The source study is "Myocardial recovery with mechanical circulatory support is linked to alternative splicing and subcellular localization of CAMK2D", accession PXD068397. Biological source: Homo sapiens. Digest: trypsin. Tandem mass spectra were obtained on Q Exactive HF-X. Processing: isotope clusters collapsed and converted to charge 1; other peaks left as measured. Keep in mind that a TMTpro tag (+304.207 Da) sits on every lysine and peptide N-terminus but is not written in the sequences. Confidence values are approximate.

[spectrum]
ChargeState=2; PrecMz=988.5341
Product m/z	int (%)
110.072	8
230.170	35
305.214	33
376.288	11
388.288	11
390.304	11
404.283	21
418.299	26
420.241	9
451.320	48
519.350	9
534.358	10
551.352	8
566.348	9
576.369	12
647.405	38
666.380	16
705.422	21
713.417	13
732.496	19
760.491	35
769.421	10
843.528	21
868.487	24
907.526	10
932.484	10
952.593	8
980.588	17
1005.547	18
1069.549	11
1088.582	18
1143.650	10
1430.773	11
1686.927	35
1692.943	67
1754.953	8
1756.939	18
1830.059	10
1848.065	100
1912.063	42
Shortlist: {"LTGAIM[Oxidation]HYGNM[Oxidation]K": "very strong"}
Modifications: oxidation on M6 and oxidation on M11 | Precursor mass error: +1.0 ppm | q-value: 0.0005 | Protein's organism: Homo sapiens | Measured neutral mass: 1975.054 Da | Order taken from the database: G9-M11
Interpreted peaks: 451.320 = y1; 769.421 = y4; 932.484 = y5; 1069.549 = y6; 418.299 = b1; 519.350 = b2; 576.369 = b3; 647.405 = b4; 760.491 = b5; 907.526 = b6; 534.358 = y2-CH4SO; 705.422 = y4-CH4SO; 868.487 = y5-CH4SO; 1005.547 = y6-CH4SO; 843.528 = b6-CH4SO; 980.588 = b7-CH4SO; 1143.650 = b8-CH4SO; 390.304 = a1; 732.496 = a5; 110.072 = immonium H; 305.214 = cleaved tag